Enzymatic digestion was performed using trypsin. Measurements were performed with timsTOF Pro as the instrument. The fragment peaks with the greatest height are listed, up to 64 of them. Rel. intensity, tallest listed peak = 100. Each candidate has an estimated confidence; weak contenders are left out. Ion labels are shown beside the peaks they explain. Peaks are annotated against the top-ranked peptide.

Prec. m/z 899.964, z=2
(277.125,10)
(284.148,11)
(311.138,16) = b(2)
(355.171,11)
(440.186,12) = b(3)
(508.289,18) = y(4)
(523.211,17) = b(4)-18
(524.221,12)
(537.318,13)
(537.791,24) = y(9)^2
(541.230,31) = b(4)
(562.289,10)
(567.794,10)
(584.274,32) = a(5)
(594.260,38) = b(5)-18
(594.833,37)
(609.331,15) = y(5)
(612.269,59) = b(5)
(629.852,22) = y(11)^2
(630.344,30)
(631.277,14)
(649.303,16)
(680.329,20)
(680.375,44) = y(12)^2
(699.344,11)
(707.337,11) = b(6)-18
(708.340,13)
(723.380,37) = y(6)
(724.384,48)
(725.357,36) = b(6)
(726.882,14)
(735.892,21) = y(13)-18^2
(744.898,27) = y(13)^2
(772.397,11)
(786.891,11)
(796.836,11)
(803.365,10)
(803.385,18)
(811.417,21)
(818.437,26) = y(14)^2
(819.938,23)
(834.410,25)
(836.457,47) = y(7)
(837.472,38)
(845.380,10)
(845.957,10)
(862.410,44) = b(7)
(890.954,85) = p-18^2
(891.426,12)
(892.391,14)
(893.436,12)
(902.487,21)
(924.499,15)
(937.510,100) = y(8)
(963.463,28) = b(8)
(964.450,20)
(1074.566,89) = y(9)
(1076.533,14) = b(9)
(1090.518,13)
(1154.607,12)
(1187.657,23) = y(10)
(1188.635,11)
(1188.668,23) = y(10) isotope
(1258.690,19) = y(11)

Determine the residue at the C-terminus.
The residue is arginine (R).

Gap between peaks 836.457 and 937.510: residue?
It works out to 101.053, which fits threonine (T) (residue mass 101.048).

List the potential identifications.
YFETALHTINTGIYR, probability 0.99

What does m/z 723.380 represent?
m/z: 723.380 | Ion: y(6) | Description: the last 6 residues (NTGIYR), charge 1+